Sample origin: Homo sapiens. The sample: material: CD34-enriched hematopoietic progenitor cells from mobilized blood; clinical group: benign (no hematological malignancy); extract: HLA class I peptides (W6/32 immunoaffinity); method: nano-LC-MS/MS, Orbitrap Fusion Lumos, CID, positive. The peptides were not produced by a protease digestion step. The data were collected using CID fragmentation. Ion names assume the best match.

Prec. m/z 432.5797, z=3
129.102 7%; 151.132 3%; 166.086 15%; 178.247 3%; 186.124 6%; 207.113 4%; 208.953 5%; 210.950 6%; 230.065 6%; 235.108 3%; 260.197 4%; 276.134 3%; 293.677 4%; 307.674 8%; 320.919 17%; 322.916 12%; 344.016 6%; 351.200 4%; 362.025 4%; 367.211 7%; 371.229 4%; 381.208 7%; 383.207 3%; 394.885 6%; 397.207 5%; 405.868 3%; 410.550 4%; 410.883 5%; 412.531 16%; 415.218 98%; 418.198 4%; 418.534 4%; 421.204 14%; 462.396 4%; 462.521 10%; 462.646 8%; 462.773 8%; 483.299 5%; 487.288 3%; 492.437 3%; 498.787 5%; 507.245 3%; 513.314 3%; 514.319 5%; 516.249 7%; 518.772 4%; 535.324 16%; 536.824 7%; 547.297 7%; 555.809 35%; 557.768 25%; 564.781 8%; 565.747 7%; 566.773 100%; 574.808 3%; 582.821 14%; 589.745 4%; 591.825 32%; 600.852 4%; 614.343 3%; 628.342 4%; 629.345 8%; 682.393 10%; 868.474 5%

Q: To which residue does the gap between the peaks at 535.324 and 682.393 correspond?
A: The gap comes to 147.069. The residue that fits is phenylalanine (F), residue mass 147.068.

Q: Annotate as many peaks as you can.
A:
y2+ +KL	260.197
y4+ +FQ	535.324
y5+ +F	682.393
y6+ +W	868.474
y7++ +K	498.787
y8++ +N	555.809
b2+ +GK	186.124
b5+ +NKW	614.343
b5++	307.674
b6++ +F	381.208
b8++ +FQ	518.772
b9++ +K	582.821
y3-NH3+	371.229
y8-NH3++	547.297

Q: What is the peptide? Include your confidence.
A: GKNKWFFQKL
How sure: very high, 99%

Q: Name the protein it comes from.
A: Large ribosomal subunit protein eL27 (RPL27, P61353), residues 125 to 134.